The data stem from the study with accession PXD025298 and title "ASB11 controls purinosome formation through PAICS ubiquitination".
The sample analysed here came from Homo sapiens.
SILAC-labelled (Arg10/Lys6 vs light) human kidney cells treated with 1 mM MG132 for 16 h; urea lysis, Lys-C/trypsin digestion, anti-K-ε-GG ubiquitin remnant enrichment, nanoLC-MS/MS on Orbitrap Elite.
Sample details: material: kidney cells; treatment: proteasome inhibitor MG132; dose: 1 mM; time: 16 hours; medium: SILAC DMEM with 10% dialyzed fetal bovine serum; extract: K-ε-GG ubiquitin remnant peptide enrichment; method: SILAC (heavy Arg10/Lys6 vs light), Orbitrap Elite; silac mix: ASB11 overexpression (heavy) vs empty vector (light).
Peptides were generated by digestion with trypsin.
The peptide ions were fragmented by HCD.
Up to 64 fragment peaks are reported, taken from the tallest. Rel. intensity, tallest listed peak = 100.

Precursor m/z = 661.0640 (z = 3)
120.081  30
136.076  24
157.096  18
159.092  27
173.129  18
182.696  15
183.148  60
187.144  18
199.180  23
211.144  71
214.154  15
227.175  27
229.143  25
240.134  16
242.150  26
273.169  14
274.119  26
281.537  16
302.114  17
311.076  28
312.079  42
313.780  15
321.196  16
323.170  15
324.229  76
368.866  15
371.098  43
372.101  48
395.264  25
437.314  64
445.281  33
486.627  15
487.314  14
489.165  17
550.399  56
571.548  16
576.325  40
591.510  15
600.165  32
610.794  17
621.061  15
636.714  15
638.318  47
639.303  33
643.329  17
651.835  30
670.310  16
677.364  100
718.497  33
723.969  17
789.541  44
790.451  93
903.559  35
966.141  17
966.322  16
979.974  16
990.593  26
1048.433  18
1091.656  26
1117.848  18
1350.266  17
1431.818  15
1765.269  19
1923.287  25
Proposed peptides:
- PIIIIPAATTSLITMLNAK 99%
Modifications: none
Chemical formula: C91H161N21O25S
Theoretical neutral mass: 1980.1693 Da
Precursor mass error: +0.4 ppm
Intensity explained: 47%
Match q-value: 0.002
Measured neutral mass: 1980.170 Da
Cleavage: one end was not made by the enzyme
Marked peaks:
120.081  30 "none"
136.076  24 "none"
157.096  18 "none"
159.092  27 "none"
173.129  18 "none"
182.696  15 "none"
183.148  60 "a2"
187.144  18 "none"
199.180  23 "II-CO internal"
211.144  71 "b2"
214.154  15 "none"
227.175  27 "II internal"
229.143  25 "none"
240.134  16 "PAA internal"
242.150  26 "none"
273.169  14 "none"
274.119  26 "none"
281.537  16 "none"
302.114  17 "none"
311.076  28 "none"
312.079  42 "none"
313.780  15 "none"
321.196  16 "none"
323.170  15 "none"
324.229  76 "b3"
368.866  15 "none"
371.098  43 "none"
372.101  48 "none"
395.264  25 "IIPA internal"
437.314  64 "b4"
445.281  33 "y4"
486.627  15 "none"
487.314  14 "none"
489.165  17 "none"
550.399  56 "b5"
571.548  16 "none"
576.325  40 "y5"
591.510  15 "none"
600.165  32 "none"
610.794  17 "none"
621.061  15 "none"
636.714  15 "none"
638.318  47 "none"
639.303  33 "none"
643.329  17 "none"
651.835  30 "none"
670.310  16 "none"
677.364  100 "y6"
718.497  33 "b7"
723.969  17 "none"
789.541  44 "b8"
790.451  93 "y7"
903.559  35 "y8"
966.141  17 "none"
966.322  16 "none"
979.974  16 "none"
990.593  26 "y9"
1048.433  18 "none"
1091.656  26 "y10"
1117.848  18 "none"
1350.266  17 "none"
1431.818  15 "y14"
1765.269  19 "none"
1923.287  25 "none"